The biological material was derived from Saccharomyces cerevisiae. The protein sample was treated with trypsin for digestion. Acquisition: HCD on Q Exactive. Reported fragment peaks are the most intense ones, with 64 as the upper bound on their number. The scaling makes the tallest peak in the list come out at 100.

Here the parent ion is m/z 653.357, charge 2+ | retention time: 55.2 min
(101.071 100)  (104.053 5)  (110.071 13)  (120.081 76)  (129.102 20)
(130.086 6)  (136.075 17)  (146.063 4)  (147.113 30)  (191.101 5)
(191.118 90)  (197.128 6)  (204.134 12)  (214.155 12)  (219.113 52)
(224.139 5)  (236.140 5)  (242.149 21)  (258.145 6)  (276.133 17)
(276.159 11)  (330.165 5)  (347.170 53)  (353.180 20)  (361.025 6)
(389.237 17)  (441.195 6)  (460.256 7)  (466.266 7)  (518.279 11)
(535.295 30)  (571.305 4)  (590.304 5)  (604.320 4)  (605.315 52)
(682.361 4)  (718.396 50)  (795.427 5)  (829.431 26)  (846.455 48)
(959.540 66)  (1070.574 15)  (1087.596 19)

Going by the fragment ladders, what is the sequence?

Precursor m/z = 653.357, charge = 2+, neutral mass = 1304.699 Da.

y ions: C-terminus first, starting mass water plus a proton (19.018):
y1 147.113: +128.095 = K
y2 276.159: +129.046 = E
y3 389.237: +113.078 = L/I
y4 518.279: +129.042 = E
y5 605.315: +87.036 = S
y6 718.396: +113.081 = L/I
y7 846.455: +128.059 = Q
y8 959.540: +113.085 = L/I
y9 1087.596: +128.056 = Q
Subtracting the last y ion from MH+: 218.11 = tentatively A + F, order unknown

b series, N-terminal end first, starting from the mass of a proton (1.007):
b2 219.113: +218.106 = tentatively A + F, order unknown
b3 347.170: +128.057 = Q
b4 460.256: +113.086 = L/I

That gives [gap 218.106]QLQLSELEK; these steps do not settle the rest. L is written for L/I.

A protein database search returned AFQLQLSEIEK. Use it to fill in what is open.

218.106: AF, 218.106 by calculation
Its calculated mass is 1304.698 Da, and the precursor gives 1304.699.

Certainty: 99%
Annotated peaks:
- 147.11: y1
- 276.16: y2
- 389.24: y3
- 518.28: y4
- 605.32: y5
- 718.40: y6
- 846.46: y7
- 959.54: y8
- 1087.60: y9
- 219.11: b2
- 347.17: b3
- 460.26: b4
- 129.10: y1-H2O
- 130.09: y1-NH3
- 258.15: y2-H2O
- 829.43: y7-NH3
- 1070.57: y9-NH3
- 535.30: y9-H2O++
- 191.12: a2
- 214.16: QL-CO internal
- 242.15: QL internal
- 276.13: FQ internal
- 330.17: LSE internal
- 101.07: Q immonium
- 120.08: F immonium